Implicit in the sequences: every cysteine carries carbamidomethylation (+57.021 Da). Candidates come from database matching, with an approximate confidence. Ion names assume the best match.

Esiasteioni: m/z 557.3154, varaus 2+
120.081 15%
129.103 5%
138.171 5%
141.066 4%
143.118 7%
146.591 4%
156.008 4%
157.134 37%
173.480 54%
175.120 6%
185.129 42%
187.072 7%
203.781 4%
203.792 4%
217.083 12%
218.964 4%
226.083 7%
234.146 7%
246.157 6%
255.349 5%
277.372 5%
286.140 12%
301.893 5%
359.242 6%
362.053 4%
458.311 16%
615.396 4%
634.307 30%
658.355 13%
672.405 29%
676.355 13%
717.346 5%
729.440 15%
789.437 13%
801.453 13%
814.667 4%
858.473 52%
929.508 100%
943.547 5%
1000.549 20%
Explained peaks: 175.120 -> y1 +R, 246.157 -> y2 +A, 359.242 -> y3 +L, 458.311 -> y4 +V, 672.405 -> y6 +DV, 801.453 -> y7 +E, 858.473 -> y8 +G, 929.508 -> y9 +A, 1000.549 -> y10 +A, 185.129 -> b2 +LA, 157.134 -> a2, 187.072 -> int GE
Leading candidate: LAAGEDVVLAR [99%]
Elemental formula: C48H84N14O16
Calculated mass: 1112.6190 Da
Precursor mass error: -2.4 ppm
Matched intensity: 55%
Backbone bonds with an ion: 9 of 10
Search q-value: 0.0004
Protein match: Predicted 3-dehydroquinate synthase (DVU_0461, Q72EV7)
Species: Nitratidesulfovibrio vulgaris

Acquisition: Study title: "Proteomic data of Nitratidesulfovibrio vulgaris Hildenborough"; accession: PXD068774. Taxon: Nitratidesulfovibrio vulgaris str. Hildenborough. Sample conditions: strain: Hildenborough DSM 644; material: whole cell pellet; treatment: no sulfamethoxazole; dose: 0 µM; medium: hydrogen, acetate, sulfate; time: day 31, late stationary phase; extract: tryptic digest of crude extract. Proteolysis was carried out with trypsin. For these measurements the instrument was Orbitrap Fusion and fragmentation was done by HCD.